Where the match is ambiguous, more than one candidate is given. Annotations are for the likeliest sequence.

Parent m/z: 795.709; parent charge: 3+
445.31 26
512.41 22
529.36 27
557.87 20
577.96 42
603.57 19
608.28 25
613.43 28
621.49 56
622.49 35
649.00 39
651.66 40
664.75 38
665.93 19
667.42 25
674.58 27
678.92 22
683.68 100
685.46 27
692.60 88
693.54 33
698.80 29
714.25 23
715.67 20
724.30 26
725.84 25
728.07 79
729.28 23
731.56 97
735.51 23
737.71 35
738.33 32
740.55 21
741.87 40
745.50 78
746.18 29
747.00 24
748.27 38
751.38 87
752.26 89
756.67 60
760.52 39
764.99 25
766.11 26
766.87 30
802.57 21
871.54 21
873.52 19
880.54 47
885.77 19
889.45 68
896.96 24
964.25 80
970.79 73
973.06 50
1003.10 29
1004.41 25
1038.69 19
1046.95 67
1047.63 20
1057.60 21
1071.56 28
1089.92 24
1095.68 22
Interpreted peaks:
731.56,y7
802.57,y8 +A
889.45,y9 +S
1046.95,y21²⁺
756.67,b7
1057.60,b10 +DDA
529.36,b10²⁺
577.96,b11²⁺ +P
613.43,b12²⁺ +A
649.00,b13²⁺ +A
692.60,b14²⁺ +S
885.77,b18²⁺
1047.63,b21²⁺ +RPA
728.07,b22³⁺ +S
Candidate: HGVPVHEDDAPAASLSADRPASAD
Estimated probability: 99%
Modifications: none
Elemental formula: C99H153N31O38
Calculated mass: 2384.0993 Da
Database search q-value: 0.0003
Protein's organism: Haloferax volcanii

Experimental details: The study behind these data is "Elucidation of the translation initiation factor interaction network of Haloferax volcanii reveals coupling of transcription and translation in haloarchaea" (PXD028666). The origin of the sample is Haloferax volcanii. The study maps the protein-protein interaction network of archaeal translation initiation factors and RNA polymerase subunits in Haloferax volcanii. N-terminally His6-tagged baits were overproduced in deletion or wild-type strains, affinity isolated under high salt, and co-isolated proteins identified by LC-MS/MS, with DHFR-overproducing and empty-vector strains as negative controls, in three biological replicates. Nickel-chelating Sepharose affinity eluates dialyzed, trypsin digested, C18 desalted; nanoLC on 50 cm C18 column, Orbitrap Velos Pro, data-dependent CID or HCD MS/MS; Proteome Discoverer SEQUEST search. Sample details: material: cytoplasmic extract, nickel affinity eluate; extract: His6-tag co-affinity isolation, tryptic digest. The protease here was trypsin. Setup: LTQ Orbitrap Velos, CID. Low-resolution MS/MS; allow 0.5 m/z on fragment masses.